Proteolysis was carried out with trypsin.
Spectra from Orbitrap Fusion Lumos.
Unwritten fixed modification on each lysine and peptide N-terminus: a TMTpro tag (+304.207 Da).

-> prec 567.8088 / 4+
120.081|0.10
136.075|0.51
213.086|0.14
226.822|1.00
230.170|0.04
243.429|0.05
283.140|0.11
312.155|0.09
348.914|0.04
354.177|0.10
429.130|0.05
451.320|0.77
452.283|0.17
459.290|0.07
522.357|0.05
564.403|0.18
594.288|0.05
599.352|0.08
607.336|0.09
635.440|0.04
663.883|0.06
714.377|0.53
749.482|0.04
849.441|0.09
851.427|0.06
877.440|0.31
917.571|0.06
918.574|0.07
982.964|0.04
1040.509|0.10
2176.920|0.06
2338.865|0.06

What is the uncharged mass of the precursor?
It is 2267.206 Da, since (m/z − 1.00728) × 4 gives that value.

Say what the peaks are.
451.320 is y1+ | 564.403 is y2+ | 635.440 is y3+ | 749.482 is y4+ | 917.571 is y6+ | 459.290 is y6++ | 452.283 is b1+ | 599.352 is b2+ | 714.377 is b3+ | 877.440 is b4+ | 1040.509 is b5+ | 849.441 is a4+ | 213.086 is internal PD | 283.140 is internal PAN | 312.155 is internal PDV | 354.177 is internal PANA | 594.288 is internal PDVPAN | 120.081 is Imm-F | 136.075 is Imm-Y | 918.574 is y6+ isotope

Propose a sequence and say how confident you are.
FFDYYPDVPANAIK
Estimated confidence: 0.99

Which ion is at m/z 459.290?
The peak at m/z 459.290 is y6++: the last 6 residues (PANAIK), charge 2+.